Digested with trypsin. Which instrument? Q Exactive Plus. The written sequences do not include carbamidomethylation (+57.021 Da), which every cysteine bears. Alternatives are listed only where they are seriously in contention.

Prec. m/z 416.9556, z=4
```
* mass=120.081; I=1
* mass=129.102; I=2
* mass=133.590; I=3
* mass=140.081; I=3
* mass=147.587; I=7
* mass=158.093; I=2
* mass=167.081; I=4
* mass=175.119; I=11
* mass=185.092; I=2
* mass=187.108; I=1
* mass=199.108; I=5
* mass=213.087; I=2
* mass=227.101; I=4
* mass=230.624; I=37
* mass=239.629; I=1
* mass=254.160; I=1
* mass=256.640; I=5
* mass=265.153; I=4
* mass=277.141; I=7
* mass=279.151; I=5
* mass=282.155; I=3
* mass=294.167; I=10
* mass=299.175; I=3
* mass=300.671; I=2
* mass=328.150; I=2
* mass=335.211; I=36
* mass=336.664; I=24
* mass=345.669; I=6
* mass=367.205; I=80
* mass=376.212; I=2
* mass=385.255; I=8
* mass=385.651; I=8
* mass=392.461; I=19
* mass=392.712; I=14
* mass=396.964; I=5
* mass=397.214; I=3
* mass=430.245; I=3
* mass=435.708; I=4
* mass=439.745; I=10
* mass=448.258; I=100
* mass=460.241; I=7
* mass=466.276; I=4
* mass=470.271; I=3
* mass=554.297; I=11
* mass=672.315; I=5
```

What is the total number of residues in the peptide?
The peptide is 13 residues long.

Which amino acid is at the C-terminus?
R = arginine.

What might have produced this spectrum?
HRPS(+79.97)PDPEQRPLR
Match confidence: 99%

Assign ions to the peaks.
448.258: y7++, 230.624: b4-H3PO4++, 335.211: y5++, 336.664: b6-H3PO4++, 392.461: precursor-H3PO4++++, 392.712: precursor-H3PO4++++ iso1, 554.297: y9++, 175.119: y1, 294.167: b2, 439.745: y7-NH3++, 385.651: b6++, 385.255: y3, 277.141: b2-NH3, 460.241: b4-H3PO4, 147.587: b2++, 672.315: b6-H3PO4, 199.108: PE-CO internal, 279.151: b5-H3PO4++, 227.101: PE internal, 299.175: y7+++, 213.087: PD internal, 185.092: PD-CO internal, 158.093: y1-NH3, 254.160: RP internal, 187.108: b3-H2O++

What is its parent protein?
Transcription factor ETV6 (ETV6, P41212), residues 190 to 202.

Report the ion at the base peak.
m/z 448.258 is identified as y7++, representing the last 7 residues (PEQRPLR), charge 2+.